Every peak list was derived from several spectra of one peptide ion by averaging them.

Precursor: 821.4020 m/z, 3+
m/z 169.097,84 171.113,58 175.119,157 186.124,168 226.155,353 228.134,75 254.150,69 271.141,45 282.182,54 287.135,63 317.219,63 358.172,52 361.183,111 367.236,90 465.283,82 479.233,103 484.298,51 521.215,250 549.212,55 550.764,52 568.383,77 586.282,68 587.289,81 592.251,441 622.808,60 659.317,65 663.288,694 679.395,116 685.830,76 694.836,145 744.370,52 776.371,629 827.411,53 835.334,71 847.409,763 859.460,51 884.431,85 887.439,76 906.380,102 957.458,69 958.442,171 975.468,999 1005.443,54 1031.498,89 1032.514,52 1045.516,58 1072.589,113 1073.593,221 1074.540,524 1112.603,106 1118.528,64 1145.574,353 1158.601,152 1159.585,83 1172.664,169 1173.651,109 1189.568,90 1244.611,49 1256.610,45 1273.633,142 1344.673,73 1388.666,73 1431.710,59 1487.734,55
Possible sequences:
1. GSPKLPSC[Carbamidomethyl]GFSAQAVQALAAC[Carbamidomethyl]GER [0.99]
Elemental formula: C103H168N32O34S2
Theoretical neutral mass: 2461.1842 Da
Protein match: Glutaredoxin 4 (grxD, P0AC69)
Taxon: Escherichia coli
Order taken from the database: G1-C8, G22-E23
Assignments: [(975.468, "y9"), (847.409, "y8"), (663.288, "y6"), (776.371, "y7"), (1074.540, "y10"), (592.251, "y5"), (1145.574, "y11"), (226.155, "internal-PK"), (521.215, "y4"), (958.442, "y9-NH3"), (175.119, "y1"), (694.836, "b14++"), (1273.633, "y12"), (361.183, "y3"), (479.233, "y9-H2O++"), (1189.568, "b12"), (1031.498, "b10"), (884.431, "b9"), (465.283, "b5-H2O"), (685.830, "b14-H2O++"), (228.134, "internal-VQ"), (1388.666, "b14"), (1344.673, "y13"), (957.458, "y9-H2O"), (586.282, "b12-H2O++"), (659.317, "b13++"), (1118.528, "b11"), (287.135, "y2-NH3"), (1431.710, "y14"), (171.113, "internal-AV"), (1487.734, "b15"), (549.212, "internal-PSC[Carbamidomethyl]GF"), (827.411, "b8"), (1032.514, "b10 isotope"), (744.370, "b15++"), (358.172, "internal-SAQA"), (550.764, "b11-H2O++"), (1256.610, "y12-NH3"), (271.141, "internal-AQA")]

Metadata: The specimen is from Escherichia coli. MS/MS fragmentation: HCD.